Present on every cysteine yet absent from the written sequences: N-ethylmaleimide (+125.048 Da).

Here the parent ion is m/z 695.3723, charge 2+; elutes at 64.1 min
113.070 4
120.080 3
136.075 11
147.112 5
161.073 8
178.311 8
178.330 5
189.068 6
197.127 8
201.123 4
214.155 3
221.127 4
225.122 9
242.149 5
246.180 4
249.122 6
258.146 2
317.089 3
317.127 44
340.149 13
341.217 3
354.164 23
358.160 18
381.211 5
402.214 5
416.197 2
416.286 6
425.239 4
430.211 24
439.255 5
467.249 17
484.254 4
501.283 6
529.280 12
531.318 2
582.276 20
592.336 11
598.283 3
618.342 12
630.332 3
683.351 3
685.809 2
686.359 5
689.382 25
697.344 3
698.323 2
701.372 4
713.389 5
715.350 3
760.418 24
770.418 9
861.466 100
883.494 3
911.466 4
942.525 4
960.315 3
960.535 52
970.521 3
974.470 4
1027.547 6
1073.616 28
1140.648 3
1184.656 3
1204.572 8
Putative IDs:
* GMQLVTAASDGLVK [99%]
Precursor error: -2.4 ppm; Matched intensity: 64%; Bond coverage: 11 of 13; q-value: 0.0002; Observed mass: 1388.730 Da; Order not shown by the fragments: G1-M2, G11-L12
Assignments: 147.11 (y1) | 161.07 (a2) | 189.07 (b2) | 201.12 (int. VT) | 214.16 (int. QL-CO) | 242.15 (int. QL) | 246.18 (y2) | 317.13 (b3) | 341.22 (int. QLV) | 402.21 (a4) | 416.29 (y4) | 430.21 (b4) | 501.28 (a5) | 529.28 (b5) | 531.32 (y5) | 592.34 (y12-H2O²⁺) | 618.34 (y6) | 630.33 (b6) | 683.35 (b7-H2O) | 686.36 (p-H2O²⁺) | 689.38 (y7) | 701.37 (b7) | 760.42 (y8) | 861.47 (y9) | 942.53 (y10-H2O) | 960.54 (y10) | 974.47 (b10) | 1073.62 (y11) | 1184.66 (y12-NH3)

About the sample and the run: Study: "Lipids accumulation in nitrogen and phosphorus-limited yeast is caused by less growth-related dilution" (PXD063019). The study's record names Yarrowia lipolytica and Rhodotorula toruloides. Conditions of this sample: strain: IFO0880; material: cells; method: label-free data-dependent acquisition, Orbitrap Fusion Lumos. Digestion enzyme: trypsin. Spectra were acquired by HCD fragmentation.